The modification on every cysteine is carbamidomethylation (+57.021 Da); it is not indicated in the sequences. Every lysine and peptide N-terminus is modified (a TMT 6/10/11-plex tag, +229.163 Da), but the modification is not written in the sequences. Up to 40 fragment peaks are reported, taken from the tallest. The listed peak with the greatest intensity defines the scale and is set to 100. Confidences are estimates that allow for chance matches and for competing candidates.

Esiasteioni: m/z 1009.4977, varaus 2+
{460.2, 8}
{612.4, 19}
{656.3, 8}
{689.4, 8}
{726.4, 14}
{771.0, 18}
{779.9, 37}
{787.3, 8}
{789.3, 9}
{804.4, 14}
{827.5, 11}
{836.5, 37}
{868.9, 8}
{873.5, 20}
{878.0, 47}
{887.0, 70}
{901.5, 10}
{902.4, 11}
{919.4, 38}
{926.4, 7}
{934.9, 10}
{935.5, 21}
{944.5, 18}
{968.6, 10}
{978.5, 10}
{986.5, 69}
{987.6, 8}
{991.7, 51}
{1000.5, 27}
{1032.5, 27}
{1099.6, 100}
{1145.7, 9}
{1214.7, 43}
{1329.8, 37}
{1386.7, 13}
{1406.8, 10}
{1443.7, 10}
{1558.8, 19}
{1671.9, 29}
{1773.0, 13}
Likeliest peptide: DGPLNM[Oxidation]ILDDGGDLTNL [almost certain, 99%]
Modified residues: oxidation on M6 | Formula: C82[13C]4H141N20[15N]O32S | Monoisotopic mass: 2016.9877 Da | Precursor error: -3.4 ppm | Intensity explained: 61% | Cleavages seen: 12 of 16 | Protein match: Adenosylhomocysteinase (Ahcy, P10760) | Position in protein: 122-138 | Protein's organism: Rattus norvegicus | Peptide ends: one end was not made by the enzyme
Peak identities: 460.2 = y4; 612.4 = b4; 689.4 = y7; 726.4 = b5; 787.3 = y8-NH3; 804.4 = y8; 873.5 = b6; 901.5 = y9-H2O; 902.4 = y9-NH3; 919.4 = y9; 968.6 = b7-H2O; 986.5 = b7; 987.6 = b7 isotope; 1000.5 = prec-H2O 2+; 1032.5 = y10; 1099.6 = b8; 1145.7 = y11; 1214.7 = b9; 1329.8 = b10; 1386.7 = b11; 1406.8 = y13; 1443.7 = b12; 1558.8 = b13; 1671.9 = b14; 1773.0 = b15

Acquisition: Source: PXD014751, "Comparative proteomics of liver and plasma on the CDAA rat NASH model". Sample from Rattus norvegicus. Sample details: strain: Han Wistar (RjHan:WI); time: 12 weeks on diet; diet: CDAA and CSAA animals mixed in one TMT plex. The proteins were cleaved with trypsin. The spectra come from Orbitrap Fusion Lumos, and fragmentation was by CID. MS2 resolution: low (0.5 m/z tolerance).